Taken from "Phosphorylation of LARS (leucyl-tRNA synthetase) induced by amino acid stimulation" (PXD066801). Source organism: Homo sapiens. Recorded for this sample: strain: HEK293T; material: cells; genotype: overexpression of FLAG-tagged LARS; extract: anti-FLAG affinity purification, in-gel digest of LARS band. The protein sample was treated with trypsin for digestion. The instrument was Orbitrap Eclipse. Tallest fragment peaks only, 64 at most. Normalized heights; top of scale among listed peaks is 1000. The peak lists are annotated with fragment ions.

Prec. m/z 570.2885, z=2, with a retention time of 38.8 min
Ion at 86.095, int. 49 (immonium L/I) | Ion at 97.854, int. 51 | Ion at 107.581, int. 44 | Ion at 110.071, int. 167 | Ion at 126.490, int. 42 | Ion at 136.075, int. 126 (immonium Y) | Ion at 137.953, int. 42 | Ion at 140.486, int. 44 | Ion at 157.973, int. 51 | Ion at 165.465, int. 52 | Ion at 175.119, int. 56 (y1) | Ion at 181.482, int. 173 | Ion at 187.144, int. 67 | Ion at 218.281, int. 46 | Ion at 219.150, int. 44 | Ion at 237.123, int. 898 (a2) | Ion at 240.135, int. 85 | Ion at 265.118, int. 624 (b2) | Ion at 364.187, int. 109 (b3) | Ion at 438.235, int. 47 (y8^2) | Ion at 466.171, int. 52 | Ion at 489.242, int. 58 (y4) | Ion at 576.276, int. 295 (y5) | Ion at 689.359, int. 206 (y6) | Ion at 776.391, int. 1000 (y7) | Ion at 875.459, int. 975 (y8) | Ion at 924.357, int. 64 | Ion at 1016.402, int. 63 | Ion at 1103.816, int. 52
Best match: TYVSLSQEGR, probability 0.99
Modifications: none; Molecular formula: C48H78N14O18; Theoretical neutral mass: 1138.5619 Da; Error: +0.5 ppm; Explained intensity: 80%; Backbone bonds with an ion: 6 of 9; From protein: Cytosolic acyl coenzyme A thioester hydrolase (ACOT7, O00154); Position in protein: 331-340; Taxon: Homo sapiens; Peptide ends: one end was not made by the enzyme